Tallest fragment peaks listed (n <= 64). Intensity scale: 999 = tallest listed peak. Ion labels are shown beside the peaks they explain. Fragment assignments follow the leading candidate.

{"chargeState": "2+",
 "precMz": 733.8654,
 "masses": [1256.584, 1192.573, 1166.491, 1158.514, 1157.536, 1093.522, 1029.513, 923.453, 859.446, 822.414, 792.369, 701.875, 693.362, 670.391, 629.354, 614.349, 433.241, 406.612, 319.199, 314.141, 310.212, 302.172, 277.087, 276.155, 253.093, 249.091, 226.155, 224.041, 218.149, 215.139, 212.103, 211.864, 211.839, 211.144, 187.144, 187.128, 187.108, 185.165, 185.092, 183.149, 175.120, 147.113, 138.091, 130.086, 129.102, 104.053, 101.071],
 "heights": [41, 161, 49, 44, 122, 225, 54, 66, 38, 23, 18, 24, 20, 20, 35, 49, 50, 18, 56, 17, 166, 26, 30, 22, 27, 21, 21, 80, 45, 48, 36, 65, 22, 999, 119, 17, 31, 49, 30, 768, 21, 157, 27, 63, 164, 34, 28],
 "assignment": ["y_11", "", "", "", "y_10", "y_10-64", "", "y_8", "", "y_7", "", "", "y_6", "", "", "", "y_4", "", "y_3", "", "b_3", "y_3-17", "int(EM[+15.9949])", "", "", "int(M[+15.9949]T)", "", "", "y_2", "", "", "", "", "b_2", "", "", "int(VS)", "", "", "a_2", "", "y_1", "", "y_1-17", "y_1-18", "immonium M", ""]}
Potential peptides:
1) PLVSM[+15.9949]TEM[+15.9949]LNTAK - 0.99
Mods: oxidation on M5 and oxidation on M8; Calculated monoisotopic mass: 1465.7157 Da; Precursor mass error: +0.4 ppm; Bonds covered: 9 of 12; Residues the ladder does not order: P1-L2, S4-M5, M8-L9

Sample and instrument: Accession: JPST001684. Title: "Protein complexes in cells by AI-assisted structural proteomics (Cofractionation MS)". Source organism: Bacillus subtilis subsp. subtilis str. 168. Conditions of this sample: strain: 168. Cleaved with trypsin. Instrument: Q Exactive.